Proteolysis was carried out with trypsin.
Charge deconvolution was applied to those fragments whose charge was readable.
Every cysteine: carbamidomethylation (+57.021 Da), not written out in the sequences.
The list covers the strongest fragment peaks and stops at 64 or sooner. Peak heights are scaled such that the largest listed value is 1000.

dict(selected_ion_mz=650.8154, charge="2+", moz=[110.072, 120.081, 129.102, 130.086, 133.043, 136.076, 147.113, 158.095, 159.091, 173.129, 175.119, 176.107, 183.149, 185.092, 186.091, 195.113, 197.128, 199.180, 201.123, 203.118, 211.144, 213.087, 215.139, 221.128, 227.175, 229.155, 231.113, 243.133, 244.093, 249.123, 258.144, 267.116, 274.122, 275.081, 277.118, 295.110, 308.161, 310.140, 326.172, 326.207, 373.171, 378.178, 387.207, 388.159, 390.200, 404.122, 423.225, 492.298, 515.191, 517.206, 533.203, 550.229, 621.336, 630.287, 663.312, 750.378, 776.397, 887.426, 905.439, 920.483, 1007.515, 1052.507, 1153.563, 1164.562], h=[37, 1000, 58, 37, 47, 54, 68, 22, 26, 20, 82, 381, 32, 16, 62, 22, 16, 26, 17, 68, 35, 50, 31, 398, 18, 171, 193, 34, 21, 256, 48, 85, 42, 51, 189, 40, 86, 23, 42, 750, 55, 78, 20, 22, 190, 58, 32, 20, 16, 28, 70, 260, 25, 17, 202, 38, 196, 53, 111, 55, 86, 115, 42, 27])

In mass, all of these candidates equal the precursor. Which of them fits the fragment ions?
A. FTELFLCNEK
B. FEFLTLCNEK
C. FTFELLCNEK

FTFELLCNEK, option C. The number of matched b and y ions is 7 for A, 6 for B and 9 for C.

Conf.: very strong
Peak labels:
120.081: imm(F)
129.102: y1-H2O+
130.086: y1-NH3+
133.043: imm(C(cam))
147.113: y1+
199.180: int(LL-CO)
215.139: int(EL-CO)
221.128: a2+
227.175: int(LL)
231.113: b2-H2O+
243.133: int(EL)
244.093: int(NE)
249.123: b2+
258.144: y2-H2O+
274.122: int(LC)
275.081: int(CN)
277.118: int(FE)
373.171: y3-NH3+
378.178: b3-H2O+
387.207: int(LLC)
390.200: y3+
404.122: int(CNE)
517.206: int(LCNE)
533.203: y4-NH3+
550.229: y4+
663.312: y5+
776.397: y6+
887.426: y7-H2O+
905.439: y7+
1052.507: y8+
1153.563: y9+